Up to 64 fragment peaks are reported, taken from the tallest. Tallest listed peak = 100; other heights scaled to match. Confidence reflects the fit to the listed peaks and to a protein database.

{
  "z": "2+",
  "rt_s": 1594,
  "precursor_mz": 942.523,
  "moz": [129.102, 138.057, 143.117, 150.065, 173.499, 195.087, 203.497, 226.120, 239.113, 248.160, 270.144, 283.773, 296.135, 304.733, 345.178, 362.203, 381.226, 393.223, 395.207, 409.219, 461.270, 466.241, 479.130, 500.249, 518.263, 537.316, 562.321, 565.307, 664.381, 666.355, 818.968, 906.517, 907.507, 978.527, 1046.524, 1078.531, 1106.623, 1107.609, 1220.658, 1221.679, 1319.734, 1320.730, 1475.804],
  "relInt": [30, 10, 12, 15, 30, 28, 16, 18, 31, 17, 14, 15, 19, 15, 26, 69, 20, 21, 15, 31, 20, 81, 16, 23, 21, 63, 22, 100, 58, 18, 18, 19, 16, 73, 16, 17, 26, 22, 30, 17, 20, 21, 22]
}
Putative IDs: {"GLTHGVVNKPATFTVNTK": 0.99}
Mods: none | Explained intensity: 73% | Bonds covered: 10 of 17 | Organism: Homo sapiens | Neutral mass: 1883.031 Da
Peak annotations:
- 248.160: y2 +TK
- 362.203: y3 +N
- 461.270: y4 +V
- 562.321: y5 +T
- 978.527: y9
- 1106.623: y10 +K
- 1220.658: y11 +N
- 1319.734: y12 +V
- 409.219: b4
- 466.241: b5 +G
- 565.307: b6 +V
- 664.381: b7 +V
- 906.517: b9 +NK
- 129.102: y1-H2O
- 345.178: y3-NH3
- 143.117: a2
- 381.226: a4
- 537.316: a6
- 195.087: int(HG)
- 239.113: int(TH)
- 270.144: int(PAT)
- 296.135: int(THG)
- 393.223: int(HGVV)
- 518.263: int(PATFT)
- 1320.730: y12 M+1

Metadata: The biological source of the sample is Homo sapiens. Experimental condition: strain: HCA2-hTert; material: primary fibroblasts; genotype: ATG5 knockout; treatment: heavy SILAC labeling (13C6 Arg, 13C6 Lys); time: 2 days of labeling; medium: SILAC MEM with 15% dialyzed FBS; setting: confluent quiescent culture. Which fragmentation method? HCD.